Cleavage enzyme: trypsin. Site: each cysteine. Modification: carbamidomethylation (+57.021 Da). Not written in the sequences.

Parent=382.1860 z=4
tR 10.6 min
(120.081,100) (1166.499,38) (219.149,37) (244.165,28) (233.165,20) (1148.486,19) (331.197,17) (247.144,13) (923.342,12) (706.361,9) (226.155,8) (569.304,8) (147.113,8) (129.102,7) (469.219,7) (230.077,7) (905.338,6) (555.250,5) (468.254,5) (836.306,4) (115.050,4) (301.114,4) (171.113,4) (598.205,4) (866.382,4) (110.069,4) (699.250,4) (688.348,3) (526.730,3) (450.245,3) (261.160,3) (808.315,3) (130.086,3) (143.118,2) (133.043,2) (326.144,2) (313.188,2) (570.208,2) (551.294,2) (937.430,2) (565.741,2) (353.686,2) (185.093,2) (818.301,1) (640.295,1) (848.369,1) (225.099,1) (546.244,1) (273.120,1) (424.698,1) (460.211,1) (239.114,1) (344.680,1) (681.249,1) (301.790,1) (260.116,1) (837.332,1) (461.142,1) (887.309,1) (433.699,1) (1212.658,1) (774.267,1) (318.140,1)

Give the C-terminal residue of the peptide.
Lysine, K.

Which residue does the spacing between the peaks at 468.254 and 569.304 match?
The match is threonine (T): gap 101.050, residue mass 101.048.

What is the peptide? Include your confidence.
VFLGGDACHTHSPK
Confidence in the match: firm

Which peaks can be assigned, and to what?
imm(H)	110.069
GG internal	115.050
imm(F)	120.081
y1-H2O	129.102
y1-NH3	130.086
imm(C(cam))	133.043
LG-CO internal	143.118
y1	147.113
LG internal	171.113
SP internal	185.093
a2	219.149
HS internal	225.099
y2-H2O	226.155
GGD internal	230.077
FL-CO internal	233.165
HT internal	239.114
y2	244.165
b2	247.144
FL internal	261.160
GGDA internal	301.114
y3-H2O	313.188
THS internal	326.144
y3	331.197
y6-H2O(2+)	344.680
y6(2+)	353.686
y7-H2O(2+)	424.698
y7(2+)	433.699
y4-H2O	450.245
y8-H2O(2+)	460.211
y4	468.254
y8(2+)	469.219
y9(2+)	526.730
y5-H2O	551.294
y5	569.304
y12(2+)	640.295
y6-H2O	688.348
y6	706.361
y8	937.430
y11-H2O	1148.486
y11	1166.499

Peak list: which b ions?
b2.